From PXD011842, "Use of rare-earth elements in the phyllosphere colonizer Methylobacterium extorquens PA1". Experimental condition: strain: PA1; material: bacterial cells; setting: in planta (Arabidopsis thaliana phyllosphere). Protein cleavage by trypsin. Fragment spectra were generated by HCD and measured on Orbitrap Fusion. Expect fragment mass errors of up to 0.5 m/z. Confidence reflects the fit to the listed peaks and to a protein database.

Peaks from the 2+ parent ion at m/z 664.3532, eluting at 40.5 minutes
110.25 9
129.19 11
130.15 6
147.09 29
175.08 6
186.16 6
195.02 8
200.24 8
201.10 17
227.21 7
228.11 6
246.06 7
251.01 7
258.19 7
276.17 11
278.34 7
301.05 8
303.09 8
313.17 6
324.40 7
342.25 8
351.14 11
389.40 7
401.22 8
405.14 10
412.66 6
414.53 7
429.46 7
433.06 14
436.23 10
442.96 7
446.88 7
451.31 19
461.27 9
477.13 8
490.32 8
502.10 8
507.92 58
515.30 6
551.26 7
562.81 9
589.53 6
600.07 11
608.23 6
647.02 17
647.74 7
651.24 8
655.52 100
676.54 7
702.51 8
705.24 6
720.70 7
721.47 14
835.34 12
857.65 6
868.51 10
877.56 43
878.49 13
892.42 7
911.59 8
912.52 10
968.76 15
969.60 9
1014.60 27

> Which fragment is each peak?
147.09 [y1] | 276.17 [y2] | 461.27 [y4] | 608.23 [y5] | 721.47 [y6] | 877.56 [y8] | 1014.60 [y9] | 507.92 [y9 2+] | 600.07 [y11 2+] | 201.10 [b2] | 451.31 [b4] | 129.19 [y1-H2O] | 258.19 [y2-H2O] | 490.32 [b5-H2O] | 702.51 [b7-H2O] | 655.52 [p-H2O 2+] | 110.25 [H immonium] | 878.49 [y8 M+1]

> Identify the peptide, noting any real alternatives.
EAIHGVIFGQEK - very high, 99%

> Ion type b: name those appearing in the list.
b2 and b4.

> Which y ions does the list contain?
y1, y2, y4, y5, y6, y8, y9 and y11.